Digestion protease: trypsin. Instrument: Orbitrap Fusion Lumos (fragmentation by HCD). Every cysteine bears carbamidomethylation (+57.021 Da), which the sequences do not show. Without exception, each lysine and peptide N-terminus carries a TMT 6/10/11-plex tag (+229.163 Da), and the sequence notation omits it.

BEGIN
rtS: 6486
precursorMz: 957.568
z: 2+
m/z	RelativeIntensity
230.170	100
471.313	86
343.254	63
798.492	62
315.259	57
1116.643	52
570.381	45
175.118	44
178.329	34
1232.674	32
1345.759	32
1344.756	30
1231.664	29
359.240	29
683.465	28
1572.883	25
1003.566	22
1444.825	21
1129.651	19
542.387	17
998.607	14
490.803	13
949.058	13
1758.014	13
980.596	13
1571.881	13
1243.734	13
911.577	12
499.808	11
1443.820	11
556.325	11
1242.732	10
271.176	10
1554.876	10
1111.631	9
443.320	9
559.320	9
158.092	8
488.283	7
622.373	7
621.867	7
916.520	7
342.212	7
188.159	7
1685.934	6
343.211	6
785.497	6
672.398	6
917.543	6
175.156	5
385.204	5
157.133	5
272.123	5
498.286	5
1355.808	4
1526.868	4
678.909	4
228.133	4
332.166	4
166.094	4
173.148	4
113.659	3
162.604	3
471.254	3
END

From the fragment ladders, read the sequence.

Taking the precursor at m/z 957.568 with its charge of 2+, we get a neutral mass of 1913.121 Da.

y ladder as read from the C-terminus, with water plus a proton (19.018) as the base:
y1 175.118: +156.100 = R
y3 359.240: +184.122 = a gap that may be A + L/I (this step gives no order)
y4 488.283: +129.043 = E
y5 559.320: +71.037 = A
y6 672.398: +113.078 = L/I
y8 916.520: +244.122 = a gap that may be F + P, or L/I + M (this step gives no order)
y9 1003.566: +87.046 = S
y10 1116.643: +113.077 = L/I
y11 1231.664: +115.021 = D
y12 1344.756: +113.092 = L/I
y13 1443.820: +99.064 = V
y14 1571.881: +128.061 = Q
From: last y ion; to: whole peptide (MH+); difference: 342.25 = L/I with the terminal +229.16

b fragments, read from the N-terminus, starting with one proton (1.007):
b1 343.254: +342.247 = L/I with the terminal +229.16
b2 471.313: +128.059 = Q
b3 570.381: +99.068 = V
b4 683.465: +113.084 = L/I
b5 798.492: +115.027 = D
b6 911.577: +113.085 = L/I
b7 998.607: +87.030 = S
b8 1129.651: +131.044 = M
b9 1242.732: +113.081 = L/I
b10 1355.808: +113.076 = L/I

Putting the steps together: LQVLDLSMLLAE[184.122]R. This is not a full sequence. L stands for leucine or isoleucine, which have the same mass.

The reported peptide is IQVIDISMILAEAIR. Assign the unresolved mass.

184.122: AI, 184.121 by calculation
Whole peptide: calculated 1913.122 Da, measured 1913.121.

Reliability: confident
Peak annotations:
158.092,y1-NH3
175.118,y1
228.133,int QV
230.170,intact tag
271.176,y2-NH3
272.123,int AEA
315.259,a1
332.166,int ISM
342.212,y3-NH3
343.254,b1
359.240,y3
443.320,a2
471.254,y4-NH3
471.313,b2
488.283,y4
542.387,a3
559.320,y5
570.381,b3
672.398,y6
683.465,b4
798.492,b5
911.577,b6
916.520,y8
949.058,prec-NH3++
980.596,b7-H2O
998.607,b7
1003.566,y9
1111.631,b8-H2O
1116.643,y10
1129.651,b8
1231.664,y11
1232.674,y11 isotope
1242.732,b9
1243.734,b9 isotope
1344.756,y12
1345.759,y12 isotope
1355.808,b10
1443.820,y13
1571.881,y14